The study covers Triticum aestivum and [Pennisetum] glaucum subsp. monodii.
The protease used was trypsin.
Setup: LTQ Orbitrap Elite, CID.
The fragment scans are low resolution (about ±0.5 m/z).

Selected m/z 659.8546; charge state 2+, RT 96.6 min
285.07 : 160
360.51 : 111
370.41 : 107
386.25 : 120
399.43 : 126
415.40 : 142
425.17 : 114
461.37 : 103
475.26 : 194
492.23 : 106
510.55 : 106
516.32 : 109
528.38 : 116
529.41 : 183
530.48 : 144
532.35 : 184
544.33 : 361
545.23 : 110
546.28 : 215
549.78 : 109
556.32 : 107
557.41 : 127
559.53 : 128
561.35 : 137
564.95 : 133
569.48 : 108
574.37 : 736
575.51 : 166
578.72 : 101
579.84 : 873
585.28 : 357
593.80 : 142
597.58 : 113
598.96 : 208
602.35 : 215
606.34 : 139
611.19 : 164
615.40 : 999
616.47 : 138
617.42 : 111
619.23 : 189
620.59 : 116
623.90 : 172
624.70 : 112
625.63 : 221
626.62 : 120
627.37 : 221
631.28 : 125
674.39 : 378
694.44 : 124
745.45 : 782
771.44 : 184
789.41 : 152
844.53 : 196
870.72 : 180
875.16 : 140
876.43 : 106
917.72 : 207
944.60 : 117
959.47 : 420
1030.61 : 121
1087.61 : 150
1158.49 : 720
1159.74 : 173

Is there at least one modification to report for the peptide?
No, none.

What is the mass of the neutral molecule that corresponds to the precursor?
1317.695 Da, calculated as (m/z − 1.00728) × 2.

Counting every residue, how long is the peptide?
Peptide length = 14 residues.

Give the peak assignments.
674.39	y8
745.45	y9
844.53	y10
959.47	y11
475.26	b4
574.37	b5
789.41	b8
1030.61	b10
1087.61	b11
556.32	b5-18
627.37	b6-18
771.44	b8-18
546.28	a5
575.51	b5 iso1

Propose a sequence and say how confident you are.
FVIDVAGSQLGAAA
Chance of being right: 99%